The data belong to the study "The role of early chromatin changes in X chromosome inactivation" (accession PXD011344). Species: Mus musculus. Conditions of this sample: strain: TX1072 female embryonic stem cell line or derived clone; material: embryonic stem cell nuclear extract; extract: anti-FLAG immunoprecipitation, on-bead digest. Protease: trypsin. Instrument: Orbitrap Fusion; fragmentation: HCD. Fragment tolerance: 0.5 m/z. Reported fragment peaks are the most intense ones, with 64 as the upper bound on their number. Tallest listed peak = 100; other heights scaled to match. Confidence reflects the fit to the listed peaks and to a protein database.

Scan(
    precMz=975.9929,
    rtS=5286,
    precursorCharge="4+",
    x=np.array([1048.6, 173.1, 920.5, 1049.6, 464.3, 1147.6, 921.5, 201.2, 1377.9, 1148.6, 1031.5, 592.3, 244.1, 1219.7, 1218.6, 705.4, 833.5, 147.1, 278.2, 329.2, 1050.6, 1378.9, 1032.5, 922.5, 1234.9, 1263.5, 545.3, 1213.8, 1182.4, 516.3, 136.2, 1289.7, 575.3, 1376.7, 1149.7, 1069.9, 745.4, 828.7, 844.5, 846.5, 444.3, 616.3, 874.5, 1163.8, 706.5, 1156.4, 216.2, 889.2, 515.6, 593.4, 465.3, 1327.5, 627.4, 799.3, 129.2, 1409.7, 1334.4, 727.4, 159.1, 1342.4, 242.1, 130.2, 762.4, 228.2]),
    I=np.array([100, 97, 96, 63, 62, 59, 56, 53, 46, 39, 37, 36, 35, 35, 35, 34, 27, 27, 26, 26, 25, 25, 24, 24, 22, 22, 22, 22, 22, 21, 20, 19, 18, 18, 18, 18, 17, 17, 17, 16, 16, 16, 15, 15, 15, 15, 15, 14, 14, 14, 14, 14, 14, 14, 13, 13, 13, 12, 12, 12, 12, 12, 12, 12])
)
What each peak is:
129.2: y1-H2O
136.2: immonium Y
147.1: y1
159.1: immonium W
173.1: a2
201.2: b2
278.2: y2
329.2: b3
444.3: b4
464.3: y3
465.3: y3 isotope
545.3: b5
575.3: y4-NH3
592.3: y4
593.4: y4 isotope
616.3: b6
705.4: y5
706.5: y5 isotope
727.4: b7-H2O
745.4: b7
833.5: y6
844.5: b8
920.5: y7
921.5: y7 isotope
1048.6: y8
1049.6: y8 isotope
1147.6: y9
1148.6: y9 isotope
1218.6: y10
1263.5: b23++
1289.7: y11
1342.4: b25++
1376.7: y12
1377.9: b26++
Interpretation: SLQDTAEVLSLENHPAKQTVEAYSAAVQSQLQWMK, high, 99%
Precursor error: +1.6 ppm
Bonds covered: 19 of 34
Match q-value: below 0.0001